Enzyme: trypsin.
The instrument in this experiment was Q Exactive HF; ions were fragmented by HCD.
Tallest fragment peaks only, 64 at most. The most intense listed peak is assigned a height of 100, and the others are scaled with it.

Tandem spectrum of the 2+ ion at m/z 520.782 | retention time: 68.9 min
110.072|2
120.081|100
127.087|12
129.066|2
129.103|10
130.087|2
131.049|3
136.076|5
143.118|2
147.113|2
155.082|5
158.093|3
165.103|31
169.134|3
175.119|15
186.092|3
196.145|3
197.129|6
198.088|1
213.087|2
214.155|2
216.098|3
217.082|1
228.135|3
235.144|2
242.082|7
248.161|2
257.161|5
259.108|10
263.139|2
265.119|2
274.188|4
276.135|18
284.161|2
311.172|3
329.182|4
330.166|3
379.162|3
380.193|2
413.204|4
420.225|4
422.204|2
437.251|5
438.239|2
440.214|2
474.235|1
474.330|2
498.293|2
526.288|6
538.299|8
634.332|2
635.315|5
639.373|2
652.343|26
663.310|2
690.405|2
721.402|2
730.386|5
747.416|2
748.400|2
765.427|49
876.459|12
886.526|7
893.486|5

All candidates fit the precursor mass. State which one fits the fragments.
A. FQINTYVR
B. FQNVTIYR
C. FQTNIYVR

A, peptide FQINTYVR. Matched b and y ions: 8 for A, 4 for B and 6 for C.

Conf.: 99%
Fragment ions:
175.119: y1
274.188: y2
437.251: y3
538.299: y4
652.343: y5
765.427: y6
893.486: y7
276.135: b2
158.093: y1-NH3
257.161: y2-NH3
420.225: y3-NH3
634.332: y5-H2O
635.315: y5-NH3
747.416: y6-H2O
748.400: y6-NH3
876.459: y7-NH3
438.239: y7-H2O 2+
259.108: b2-NH3
198.088: int NT-H2O
216.098: int NT
228.135: int IN
235.144: int YV-CO
263.139: int YV
265.119: int TY
311.172: int INT-H2O
329.182: int INT
379.162: int NTY
120.081: imm. F
136.076: imm. Y